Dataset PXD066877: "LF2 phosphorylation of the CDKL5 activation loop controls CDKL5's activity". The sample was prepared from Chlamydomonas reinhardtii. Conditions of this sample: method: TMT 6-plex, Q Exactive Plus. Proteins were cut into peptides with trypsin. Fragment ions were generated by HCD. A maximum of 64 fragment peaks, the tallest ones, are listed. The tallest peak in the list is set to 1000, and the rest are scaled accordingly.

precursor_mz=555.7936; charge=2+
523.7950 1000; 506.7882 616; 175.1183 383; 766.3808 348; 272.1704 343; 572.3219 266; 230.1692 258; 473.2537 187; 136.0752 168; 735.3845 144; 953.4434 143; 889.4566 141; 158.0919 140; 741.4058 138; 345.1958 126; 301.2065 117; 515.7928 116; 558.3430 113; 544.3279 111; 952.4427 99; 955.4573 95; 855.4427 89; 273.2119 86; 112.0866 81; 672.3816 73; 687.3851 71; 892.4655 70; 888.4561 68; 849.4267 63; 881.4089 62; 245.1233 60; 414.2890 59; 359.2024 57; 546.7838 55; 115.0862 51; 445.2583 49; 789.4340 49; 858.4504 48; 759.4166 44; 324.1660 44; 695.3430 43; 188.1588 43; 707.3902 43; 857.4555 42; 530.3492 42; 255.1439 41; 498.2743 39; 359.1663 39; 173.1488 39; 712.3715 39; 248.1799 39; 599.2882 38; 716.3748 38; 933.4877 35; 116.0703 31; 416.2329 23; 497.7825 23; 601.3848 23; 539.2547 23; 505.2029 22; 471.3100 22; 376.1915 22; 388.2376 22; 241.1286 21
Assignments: y1 175.1183, y3 376.1915, y4 539.2547, y6 695.3430, y7 766.3808, b1 345.1958, b2 416.2329, b3 473.2537, b4 572.3219, b5 735.3845, b6 849.4267, y1-NH3 158.0919, y2-NH3 245.1233, y3-NH3 359.1663, a2 388.2376, a3 445.2583, a4 544.3279, a5 707.3902, parent-H2O²⁺ 546.7838, R-NH3 immonium 112.0866, Y immonium 136.0752, whole tag 230.1692
Candidates, best first:
- [TMT6plex]-DAGVYNSR | 0.90
PTMs: a TMT 6/10/11-plex tag on the N-terminus; Calculated monoisotopic mass: 1109.5668 Da; Explained intensity: 38%; Bonds covered: 7 of 7; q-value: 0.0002; Taxon: Chlamydomonas reinhardtii; Precursor neutral mass: 1109.573 Da